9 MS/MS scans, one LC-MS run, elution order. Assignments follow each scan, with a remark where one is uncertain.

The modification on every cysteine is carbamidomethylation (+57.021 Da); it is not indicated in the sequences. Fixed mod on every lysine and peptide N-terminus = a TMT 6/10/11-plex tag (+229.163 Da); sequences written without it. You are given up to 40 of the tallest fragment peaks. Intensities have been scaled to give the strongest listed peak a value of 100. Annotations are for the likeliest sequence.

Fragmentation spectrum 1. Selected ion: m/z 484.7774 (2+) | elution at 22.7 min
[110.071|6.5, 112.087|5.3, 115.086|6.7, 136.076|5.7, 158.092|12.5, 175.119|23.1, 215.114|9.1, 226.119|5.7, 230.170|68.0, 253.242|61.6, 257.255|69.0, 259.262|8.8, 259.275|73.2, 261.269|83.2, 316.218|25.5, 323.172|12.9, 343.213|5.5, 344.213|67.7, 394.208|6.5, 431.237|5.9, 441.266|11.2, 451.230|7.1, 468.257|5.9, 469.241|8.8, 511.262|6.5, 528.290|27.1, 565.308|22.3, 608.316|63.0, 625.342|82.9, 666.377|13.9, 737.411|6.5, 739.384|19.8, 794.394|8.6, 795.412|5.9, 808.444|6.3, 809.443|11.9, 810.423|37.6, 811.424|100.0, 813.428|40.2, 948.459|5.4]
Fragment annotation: 112.087 (immonium R-NH3) | 158.092 (y1-NH3) | 175.119 (y1) | 215.114 (y2-NH3) | 230.170 (tag ion) | 316.218 (a1) | 323.172 (internal PPQ) | 344.213 (b1) | 394.208 (internal PPQA) | 431.237 (y4) | 441.266 (b2) | 451.230 (internal PPQAG) | 511.262 (y5-NH3) | 528.290 (y5) | 608.316 (y6-NH3) | 625.342 (y6) | 666.377 (b4) | 737.411 (b5)
Candidate sequences:
1. NPPQAGR, confident, 99%
PTMs: only the fixed ones; Precursor error: +0.0 ppm

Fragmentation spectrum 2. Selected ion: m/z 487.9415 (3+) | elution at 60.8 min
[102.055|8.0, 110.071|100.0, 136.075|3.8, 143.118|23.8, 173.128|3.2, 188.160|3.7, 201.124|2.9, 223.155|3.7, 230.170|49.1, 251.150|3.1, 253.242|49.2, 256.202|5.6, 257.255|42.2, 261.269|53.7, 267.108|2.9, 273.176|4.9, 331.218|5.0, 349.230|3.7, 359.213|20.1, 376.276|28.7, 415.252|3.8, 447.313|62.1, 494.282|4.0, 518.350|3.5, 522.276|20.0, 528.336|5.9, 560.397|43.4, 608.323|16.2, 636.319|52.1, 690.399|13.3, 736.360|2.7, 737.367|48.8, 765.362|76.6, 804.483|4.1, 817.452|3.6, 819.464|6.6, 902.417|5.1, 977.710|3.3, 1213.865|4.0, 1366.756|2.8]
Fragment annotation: 102.055 (immonium E) | 110.071 (immonium H) | 136.075 (immonium Y) | 223.155 (internal HL-CO) | 230.170 (tag ion) | 251.150 (internal HL) | 267.108 (internal EH) | 331.218 (a1) | 349.230 (y4++) | 359.213 (b1) | 376.276 (y1) | 447.313 (y2) | 494.282 (a2) | 522.276 (b2) | 560.397 (y3) | 608.323 (a3) | 636.319 (b3) | 737.367 (a4) | 765.362 (b4) | 902.417 (b5)
Candidate sequences:
1. EYNEHLAK, confident, 99%
PTMs: only the fixed ones; Precursor error: -0.2 ppm

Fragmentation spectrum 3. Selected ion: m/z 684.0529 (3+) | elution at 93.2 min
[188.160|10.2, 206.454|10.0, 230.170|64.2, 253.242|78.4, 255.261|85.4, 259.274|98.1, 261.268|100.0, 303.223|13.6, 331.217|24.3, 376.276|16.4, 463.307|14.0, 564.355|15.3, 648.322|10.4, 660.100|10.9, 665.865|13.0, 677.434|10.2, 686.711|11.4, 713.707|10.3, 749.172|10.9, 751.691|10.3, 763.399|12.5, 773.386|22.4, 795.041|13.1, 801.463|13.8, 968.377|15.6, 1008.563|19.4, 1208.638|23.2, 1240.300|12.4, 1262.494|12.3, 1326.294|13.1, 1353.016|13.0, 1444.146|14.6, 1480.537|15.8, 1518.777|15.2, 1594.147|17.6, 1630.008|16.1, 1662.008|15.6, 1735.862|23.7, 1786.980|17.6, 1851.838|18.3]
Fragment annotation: 230.170 (tag ion) | 303.223 (a1) | 331.217 (b1) | 376.276 (y1) | 463.307 (y2) | 564.355 (y3) | 677.434 (y4) | 773.386 (b5)
Candidate sequences:
1. TPESEIRTETLTSK, probable, 90%
PTMs: only the fixed ones; Precursor error: +0.5 ppm

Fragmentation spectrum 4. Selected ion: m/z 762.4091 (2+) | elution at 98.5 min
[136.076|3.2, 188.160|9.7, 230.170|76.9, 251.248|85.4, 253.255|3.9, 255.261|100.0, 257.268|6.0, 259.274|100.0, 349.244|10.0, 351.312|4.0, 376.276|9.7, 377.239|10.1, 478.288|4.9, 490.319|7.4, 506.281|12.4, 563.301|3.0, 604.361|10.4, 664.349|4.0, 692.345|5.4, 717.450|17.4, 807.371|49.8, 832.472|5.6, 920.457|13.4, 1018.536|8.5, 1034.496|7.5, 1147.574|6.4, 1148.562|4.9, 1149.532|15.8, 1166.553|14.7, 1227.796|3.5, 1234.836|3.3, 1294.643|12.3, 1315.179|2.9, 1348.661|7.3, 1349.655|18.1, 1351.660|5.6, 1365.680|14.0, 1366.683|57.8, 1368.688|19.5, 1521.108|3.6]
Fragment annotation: 230.170 (tag ion) | 349.244 (a1) | 376.276 (y1) | 377.239 (b1) | 478.288 (a2) | 490.319 (y2) | 506.281 (b2) | 563.301 (b3) | 604.361 (y3) | 664.349 (a4) | 692.345 (b4) | 717.450 (y4) | 807.371 (b5) | 832.472 (y5) | 920.457 (b6) | 1018.536 (y7) | 1034.496 (b7) | 1147.574 (y8)
Candidate sequences:
1. FEGEDLNNK, confident, 99%
PTMs: only the fixed ones; Precursor error: +0.2 ppm

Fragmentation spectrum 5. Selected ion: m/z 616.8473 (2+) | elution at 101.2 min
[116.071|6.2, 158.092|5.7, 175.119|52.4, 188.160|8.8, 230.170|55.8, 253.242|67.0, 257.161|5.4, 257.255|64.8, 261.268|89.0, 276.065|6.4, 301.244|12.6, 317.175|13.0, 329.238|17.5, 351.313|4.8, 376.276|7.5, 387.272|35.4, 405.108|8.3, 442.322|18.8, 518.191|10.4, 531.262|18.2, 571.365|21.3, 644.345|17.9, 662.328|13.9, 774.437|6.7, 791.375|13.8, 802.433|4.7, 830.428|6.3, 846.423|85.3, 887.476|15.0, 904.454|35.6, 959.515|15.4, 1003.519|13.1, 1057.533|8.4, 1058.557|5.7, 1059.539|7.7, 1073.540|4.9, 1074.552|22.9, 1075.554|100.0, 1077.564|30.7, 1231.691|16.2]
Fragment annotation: 158.092 (y1-NH3) | 175.119 (y1) | 230.170 (tag ion) | 257.161 (y2-NH3) | 301.244 (a1) | 329.238 (b1) | 387.272 (y3) | 405.108 (internal ECD) | 442.322 (b2) | 518.191 (internal IECD) | 571.365 (b3) | 662.328 (y5) | 791.375 (y6) | 846.423 (b5) | 904.454 (y7) | 959.515 (b6)
Candidate sequences:
1. VIECDIVR, confident, 99%
PTMs: only the fixed ones; Precursor error: +0.2 ppm

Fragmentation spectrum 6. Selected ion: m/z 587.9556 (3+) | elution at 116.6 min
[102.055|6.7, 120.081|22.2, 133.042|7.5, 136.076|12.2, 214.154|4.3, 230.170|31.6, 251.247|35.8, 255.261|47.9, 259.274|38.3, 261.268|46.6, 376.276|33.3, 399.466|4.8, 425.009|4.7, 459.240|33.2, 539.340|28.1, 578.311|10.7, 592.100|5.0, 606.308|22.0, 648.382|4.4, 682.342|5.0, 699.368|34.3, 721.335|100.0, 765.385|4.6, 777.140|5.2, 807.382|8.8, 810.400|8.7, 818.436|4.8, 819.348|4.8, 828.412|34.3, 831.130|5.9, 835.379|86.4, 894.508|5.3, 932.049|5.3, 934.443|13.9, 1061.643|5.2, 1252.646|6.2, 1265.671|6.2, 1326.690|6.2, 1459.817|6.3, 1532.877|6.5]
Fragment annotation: 102.055 (immonium E) | 120.081 (immonium F) | 133.042 (immonium C(cam)) | 136.076 (immonium Y) | 230.170 (tag ion) | 376.276 (y1) | 459.240 (b3) | 539.340 (y2) | 578.311 (a4) | 606.308 (b4) | 682.342 (y3-NH3) | 699.368 (y3) | 721.335 (b5) | 807.382 (a6) | 810.400 (y4-H2O) | 828.412 (y4) | 835.379 (b6) | 934.443 (b7)
Candidate sequences:
1. DGGFDNVECYK, confident, 99%
PTMs: only the fixed ones; Precursor error: +0.2 ppm

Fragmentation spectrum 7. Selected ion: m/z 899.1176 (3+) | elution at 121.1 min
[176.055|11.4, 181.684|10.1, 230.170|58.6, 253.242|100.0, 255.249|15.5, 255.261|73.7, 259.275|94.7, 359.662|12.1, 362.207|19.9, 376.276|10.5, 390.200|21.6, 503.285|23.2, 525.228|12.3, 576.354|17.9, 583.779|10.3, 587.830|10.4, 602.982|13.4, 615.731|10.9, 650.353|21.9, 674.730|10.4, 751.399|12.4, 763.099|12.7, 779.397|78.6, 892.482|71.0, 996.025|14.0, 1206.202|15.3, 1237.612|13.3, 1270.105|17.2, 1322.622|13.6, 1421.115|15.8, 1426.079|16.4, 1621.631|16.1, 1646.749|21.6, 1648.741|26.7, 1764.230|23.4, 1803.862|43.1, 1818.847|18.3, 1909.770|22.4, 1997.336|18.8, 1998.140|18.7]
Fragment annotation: 230.170 (tag ion) | 362.207 (a1) | 376.276 (y1) | 390.200 (b1) | 503.285 (b2) | 650.353 (b3) | 751.399 (a4) | 779.397 (b4) | 892.482 (b5) | 1803.862 (y13)
Candidate sequences:
1. CLFEIPNDNNQTREETEK, probable, 90%
PTMs: only the fixed ones; Precursor error: -0.6 ppm

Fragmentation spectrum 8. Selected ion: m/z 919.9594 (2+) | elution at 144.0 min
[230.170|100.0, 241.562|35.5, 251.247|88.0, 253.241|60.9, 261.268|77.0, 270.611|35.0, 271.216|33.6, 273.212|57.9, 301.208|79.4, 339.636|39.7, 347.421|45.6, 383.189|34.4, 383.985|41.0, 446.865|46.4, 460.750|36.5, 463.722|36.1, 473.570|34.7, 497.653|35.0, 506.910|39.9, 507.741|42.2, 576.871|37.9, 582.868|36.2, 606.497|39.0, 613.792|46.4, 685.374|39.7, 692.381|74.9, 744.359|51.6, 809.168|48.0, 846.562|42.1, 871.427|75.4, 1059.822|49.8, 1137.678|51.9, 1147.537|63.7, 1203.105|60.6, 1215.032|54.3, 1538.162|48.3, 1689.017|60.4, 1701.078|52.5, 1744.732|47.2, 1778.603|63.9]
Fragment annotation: 230.170 (tag ion) | 273.212 (a1) | 301.208 (b1) | 692.381 (b4) | 871.427 (y8) | 1147.537 (y10)
Candidate sequences:
1. ALYDFEPGNADEIR, possible, 60%

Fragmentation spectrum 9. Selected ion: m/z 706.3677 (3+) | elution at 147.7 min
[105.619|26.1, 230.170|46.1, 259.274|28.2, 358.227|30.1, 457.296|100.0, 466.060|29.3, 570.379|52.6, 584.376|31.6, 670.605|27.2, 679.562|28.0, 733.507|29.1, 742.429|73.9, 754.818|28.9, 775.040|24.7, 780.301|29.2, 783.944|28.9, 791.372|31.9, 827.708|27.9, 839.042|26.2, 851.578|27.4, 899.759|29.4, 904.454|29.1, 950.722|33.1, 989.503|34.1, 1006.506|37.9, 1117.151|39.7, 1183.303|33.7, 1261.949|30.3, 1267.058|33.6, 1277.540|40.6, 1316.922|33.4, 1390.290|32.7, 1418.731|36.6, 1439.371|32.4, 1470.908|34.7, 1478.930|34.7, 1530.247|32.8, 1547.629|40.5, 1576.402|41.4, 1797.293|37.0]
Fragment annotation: 230.170 (tag ion) | 358.227 (b1) | 457.296 (b2) | 570.379 (b3) | 742.429 (b5) | 791.372 (y6) | 904.454 (y7)
Candidate sequences:
1. QVIGDQNQTIQDLMER, probable, 90%
PTMs: only the fixed ones; Precursor error: +1.3 ppm

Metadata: Derived from Mytilus galloprovincialis. Sample details: run type: fraction series; material: gills; mixed conditions: control, solvent control (acetone) and TDCPP 10 µg/L at 7 and 28 days; extract: high pH reversed-phase peptide fraction; fraction: fraction 3. The proteins underwent trypsin digestion. The peptides were measured on LTQ Orbitrap Elite.